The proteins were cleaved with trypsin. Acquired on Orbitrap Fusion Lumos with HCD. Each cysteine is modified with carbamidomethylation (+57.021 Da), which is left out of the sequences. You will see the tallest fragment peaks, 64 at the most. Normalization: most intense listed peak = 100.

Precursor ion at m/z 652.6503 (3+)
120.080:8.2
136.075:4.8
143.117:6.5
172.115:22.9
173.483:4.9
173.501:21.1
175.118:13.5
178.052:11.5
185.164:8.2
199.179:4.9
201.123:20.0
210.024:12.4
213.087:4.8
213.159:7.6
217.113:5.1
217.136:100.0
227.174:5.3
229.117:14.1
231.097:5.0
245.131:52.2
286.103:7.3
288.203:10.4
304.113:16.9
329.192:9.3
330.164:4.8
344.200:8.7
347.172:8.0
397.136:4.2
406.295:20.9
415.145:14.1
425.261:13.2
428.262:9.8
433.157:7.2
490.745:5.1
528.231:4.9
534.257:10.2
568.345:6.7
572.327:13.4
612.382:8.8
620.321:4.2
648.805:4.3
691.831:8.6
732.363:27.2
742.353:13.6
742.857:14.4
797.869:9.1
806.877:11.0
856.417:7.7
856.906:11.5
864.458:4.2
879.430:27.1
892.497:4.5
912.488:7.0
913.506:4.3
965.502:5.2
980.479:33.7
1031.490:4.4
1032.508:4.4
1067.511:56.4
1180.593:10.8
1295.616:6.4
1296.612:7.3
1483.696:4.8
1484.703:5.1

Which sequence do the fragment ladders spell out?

The precursor's neutral mass is 1954.929 Da, given m/z 652.6503 and charge 3+.

Series: y; read from: C-terminus; start: water plus a proton (19.018):
y1 175.118: +156.100 = R
y2 288.203: +113.085 = L/I
y3 425.261: +137.058 = H
y4 572.327: +147.066 = F
y5 732.363: +160.036 = C(+57.02)
y6 879.430: +147.067 = F
y7 980.479: +101.049 = T
y8 1067.511: +87.032 = S
y9 1180.593: +113.082 = L/I
y10 1295.616: +115.023 = D
y12 1483.696: +188.080 = a gap that fits G + M, or S + T (order open)
End of the y ladder to MH+: 472.24 = residues left unassigned

b series read N-terminus first; origin at a proton (1.007):
b2 245.131: +244.124 = a gap that fits F + P, or L/I + M (order open)
b3 344.200: +99.069 = V

From b 344.200, y 1483.696 and the neutral mass: 129.05 = E

Sequence with mass gaps: {244.124}VE{188.080}DLSTFCFHLR. Leu and Ile weigh the same, so both are written L.

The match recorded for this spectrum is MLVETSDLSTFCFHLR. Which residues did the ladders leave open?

244.124 Da is ML, whose residues add up to 244.125.
188.080 Da is TS, whose residues add up to 188.080.
The whole peptide comes to 1954.928 Da, against 1954.929 measured.

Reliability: 99%
Fragment assignments: F immonium (120.08); y_1 (175.12); int. LV-CO (185.16); int. LS (201.12); int. ET-H2O (213.09); int. LV (213.16); a_2 (217.14); int. VE (229.12); int. ET (231.10); b_2 (245.13); int. TSD-H2O (286.10); y_2 (288.20); int. TSD (304.11); int. VET (330.16); b_3 (344.20); y_3 (425.26); int. ETSD (433.16); y_7^2 (490.75); y_8^2 (534.26); y_4 (572.33); y_11^2 (691.83); y_5 (732.36); y_12^2 (742.35); y_12^2 M+1 (742.86); y_13-H2O^2 (797.87); y_13^2 (806.88); y_14^2 (856.42); y_6 (879.43); y_7 (980.48); y_8 (1067.51); y_9 (1180.59); y_10 (1295.62); y_10 M+1 (1296.61); y_12 (1483.70); y_12 M+1 (1484.70)